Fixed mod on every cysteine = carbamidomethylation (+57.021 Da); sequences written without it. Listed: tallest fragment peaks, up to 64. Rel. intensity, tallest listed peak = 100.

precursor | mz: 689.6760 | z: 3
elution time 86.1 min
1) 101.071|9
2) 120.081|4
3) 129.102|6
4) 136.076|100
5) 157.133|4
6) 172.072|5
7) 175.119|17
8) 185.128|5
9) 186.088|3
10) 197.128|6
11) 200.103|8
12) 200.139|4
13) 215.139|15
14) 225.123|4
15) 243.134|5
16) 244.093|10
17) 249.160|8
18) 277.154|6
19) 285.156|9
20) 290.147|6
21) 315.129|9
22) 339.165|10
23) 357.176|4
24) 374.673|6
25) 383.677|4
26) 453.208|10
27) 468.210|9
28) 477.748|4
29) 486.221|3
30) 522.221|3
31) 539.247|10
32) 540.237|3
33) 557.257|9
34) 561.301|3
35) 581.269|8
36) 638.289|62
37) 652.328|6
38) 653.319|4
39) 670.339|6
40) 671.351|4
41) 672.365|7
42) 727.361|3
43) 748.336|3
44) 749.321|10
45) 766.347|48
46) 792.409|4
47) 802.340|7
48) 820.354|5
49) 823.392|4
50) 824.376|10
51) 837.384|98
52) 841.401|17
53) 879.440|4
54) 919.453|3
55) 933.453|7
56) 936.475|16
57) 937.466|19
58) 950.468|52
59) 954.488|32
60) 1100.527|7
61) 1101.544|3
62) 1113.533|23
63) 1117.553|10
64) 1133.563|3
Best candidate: ELNEALGNLYIAQGQYDR (prob. 99%)
Modified residues: none; Elemental formula: C90H139N25O31; Calculated mass: 2066.0069 Da; Cleavages seen: 16 of 17; Neutral mass: 2066.006 Da; Residues whose order the peaks leave open: E1-L2
Assignments: 175.119 y1, 290.147 y2, 453.208 y3, 581.269 y4, 638.289 y5, 766.347 y6, 383.677 y6²⁺, 837.384 y7, 950.468 y8, 1113.533 y9, 243.134 b2, 357.176 b3, 486.221 b4, 557.257 b5, 670.339 b6, 727.361 b7, 841.401 b8, 954.488 b9, 1117.553 b10, 748.336 y6-H2O, 749.321 y6-NH3, 374.673 y6-H2O²⁺, 820.354 y7-NH3, 225.123 b2-H2O, 339.165 b3-H2O, 468.210 b4-H2O, 539.247 b5-H2O, 652.328 b6-H2O, 653.319 b6-NH3, 823.392 b8-H2O, 824.376 b8-NH3, 936.475 b9-H2O, 937.466 b9-NH3, 1100.527 b10-NH3, 215.139 a2, 157.133 internal AL-CO, 172.072 internal GN, 185.128 internal AL, 186.088 internal QG, 200.103 internal AQ, 244.093 internal NE, 249.160 internal LY-CO, 277.154 internal LY, 285.156 internal LGN, 315.129 internal NEA, 101.071 imm(Q), 136.076 imm(Y)

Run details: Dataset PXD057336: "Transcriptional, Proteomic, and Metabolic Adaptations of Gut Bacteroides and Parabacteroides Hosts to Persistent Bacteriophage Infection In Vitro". The proteins had been digested by trypsin. For these measurements the instrument was Orbitrap Exploris 480 and fragmentation was done by HCD.